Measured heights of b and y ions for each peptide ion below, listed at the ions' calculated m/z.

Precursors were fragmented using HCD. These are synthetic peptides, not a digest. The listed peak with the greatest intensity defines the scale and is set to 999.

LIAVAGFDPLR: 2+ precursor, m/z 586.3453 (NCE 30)
175.119 = 30 [y1], 227.175 = 549 [b2], 298.213 = 599 [b3], 385.256 = 490 [y3], 388.208 = 20 [y7^2], 397.281 = 110 [b4]
437.743 = 20 [y8^2], 468.318 = 40 [b5], 500.283 = 50 [y4], 647.351 = 90 [y5], 704.373 = 589 [y6], 775.410 = 999 [y7]
787.435 = 10 [b8], 874.478 = 370 [y8], 945.515 = 979 [y9], 1058.599 = 30 [y10]

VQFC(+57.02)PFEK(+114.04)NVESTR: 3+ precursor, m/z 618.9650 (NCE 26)
175.119 = 20 [y1], 228.134 = 440 [b2], 276.167 = 10 [y2], 363.199 = 100 [y3], 375.203 = 80 [b3], 474.249 = 70 [y7^2]
492.241 = 290 [y4], 535.233 = 70 [b4], 538.770 = 40 [y8^2], 575.771 = 10 [b8^2], 591.310 = 120 [y5], 612.304 = 50 [y9^2]
632.793 = 20 [b9^2], 660.831 = 999 [y10^2], 705.353 = 200 [y6], 740.846 = 320 [y11^2], 779.354 = 20 [b6], 814.380 = 689 [y12^2]
878.410 = 50 [y13^2], 908.397 = 30 [b7], 947.490 = 80 [y7], 1076.533 = 50 [y8], 1223.601 = 10 [y9], 1320.654 = 170 [y10]

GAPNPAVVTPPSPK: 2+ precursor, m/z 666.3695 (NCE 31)
226.119 = 30 [b3], 244.166 = 70 [y2], 340.162 = 40 [b4], 428.250 = 20 [y4], 496.792 = 390 [y10^2], 508.251 = 20 [b6]
525.303 = 539 [y5], 553.814 = 30 [y11^2], 602.340 = 190 [y12^2], 607.320 = 30 [b7], 626.351 = 270 [y6], 725.419 = 350 [y7]
824.488 = 300 [y8], 895.525 = 130 [y9], 992.578 = 999 [y10], 1106.620 = 70 [y11], 1203.673 = 20 [y12]

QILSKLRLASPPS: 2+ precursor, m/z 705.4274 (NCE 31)
106.050 = 20 [y1], 203.103 = 290 [y2], 242.150 = 240 [b2], 300.155 = 999 [y3], 355.234 = 30 [b3], 387.187 = 100 [y4]
420.277 = 20 [b7^2], 442.266 = 20 [b4], 528.314 = 50 [y10^2], 555.853 = 50 [b10^2], 584.856 = 30 [y11^2], 604.380 = 150 [b11^2]
652.906 = 50 [b12^2], 683.445 = 20 [b6], 727.410 = 110 [y7], 839.546 = 50 [b7], 840.494 = 100 [y8], 952.630 = 20 [b8]
968.589 = 80 [y9], 1023.667 = 140 [b9], 1055.621 = 200 [y10], 1110.699 = 340 [b10]

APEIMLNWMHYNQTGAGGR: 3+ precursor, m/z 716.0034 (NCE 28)
169.097 = 210 [b2], 175.119 = 30 [y1], 289.162 = 30 [y3], 298.140 = 360 [b3], 360.199 = 10 [y4], 411.224 = 160 [b4]
417.220 = 100 [y5], 518.268 = 100 [y6], 530.750 = 150 [y10^2], 542.264 = 70 [b5], 596.270 = 60 [y11^2], 612.289 = 50 [b10^2]
646.327 = 70 [y7], 655.348 = 20 [b6], 689.309 = 160 [y12^2], 693.820 = 10 [b11^2], 746.331 = 410 [y13^2], 760.370 = 170 [y8]
769.391 = 40 [b7], 802.873 = 609 [y14^2], 868.393 = 999 [y15^2], 923.433 = 230 [y9], 924.935 = 589 [y16^2], 955.471 = 20 [b8]
989.457 = 519 [y17^2], 1037.983 = 100 [y18^2], 1060.492 = 170 [y10], 1191.532 = 60 [y11]

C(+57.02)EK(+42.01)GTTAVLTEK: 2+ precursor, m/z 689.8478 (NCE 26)
147.113 = 70 [y1], 276.155 = 110 [y2], 290.081 = 360 [b2], 377.203 = 280 [y3], 445.208 = 20 [b8^2], 460.186 = 579 [b3]
490.287 = 300 [y4], 517.208 = 70 [b4], 545.311 = 200 [y10^2], 589.356 = 110 [y5], 609.832 = 40 [y11^2], 618.255 = 50 [b5]
660.393 = 120 [y6], 719.303 = 20 [b6], 761.440 = 220 [y7], 790.340 = 50 [b7], 862.488 = 180 [y8], 889.408 = 90 [b8]
919.509 = 999 [y9], 1002.492 = 40 [b9], 1089.615 = 599 [y10], 1103.540 = 20 [b10], 1218.658 = 30 [y11], 1232.583 = 10 [b11]